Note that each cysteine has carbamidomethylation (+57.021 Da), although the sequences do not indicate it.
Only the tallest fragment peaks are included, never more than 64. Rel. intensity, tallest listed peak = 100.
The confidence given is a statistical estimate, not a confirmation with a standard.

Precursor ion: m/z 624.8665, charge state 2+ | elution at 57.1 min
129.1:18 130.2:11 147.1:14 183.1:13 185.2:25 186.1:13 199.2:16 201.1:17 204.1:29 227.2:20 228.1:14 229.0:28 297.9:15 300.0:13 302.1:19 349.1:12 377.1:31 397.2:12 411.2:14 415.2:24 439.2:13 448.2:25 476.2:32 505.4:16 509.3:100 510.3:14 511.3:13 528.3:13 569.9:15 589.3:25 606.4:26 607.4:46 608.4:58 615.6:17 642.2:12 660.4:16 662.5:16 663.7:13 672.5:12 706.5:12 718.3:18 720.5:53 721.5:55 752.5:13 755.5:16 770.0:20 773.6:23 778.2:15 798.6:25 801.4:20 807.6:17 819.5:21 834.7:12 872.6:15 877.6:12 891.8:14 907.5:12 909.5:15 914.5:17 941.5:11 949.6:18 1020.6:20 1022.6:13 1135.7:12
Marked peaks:
509.3: y5
608.4: y6 +V
721.5: y7 +L
834.7: y8 +L
949.6: y9 +D
1020.6: y10 +A
1135.7: y11 +D
229.0: b2 +LD
300.0: b3 +A
415.2: b4 +D
528.3: b5 +L
397.2: b4-H2O
819.5: b8-H2O
201.1: a2
Candidate: LDADLLVPASVK(+8)
Match confidence: 0.99
PTMs: a heavy SILAC label on K12 | Monoisotopic mass: 1247.7217 Da | Precursor mass error: -2.6 ppm | Intensity explained: 31% | Bonds covered: 7 of 11 | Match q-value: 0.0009 | Species: Homo sapiens | Measured neutral mass: 1247.718 Da | Order not fixed by the main ion series: P8-K12

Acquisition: The sample derives from Homo sapiens. Experimental condition: strain: HEK293 Flp-In T-REx; material: whole cell lysate; medium: SILAC DMEM high glucose with 10% dialyzed FBS; time: 72 h after siRNA transfection; silac mix: TRABD siRNA versus non-targeting siRNA. Proteins were subjected to digestion with trypsin. Peptides were fragmented with HCD and the spectra were recorded on Orbitrap Ascend. Fragment tolerance: 0.5 m/z.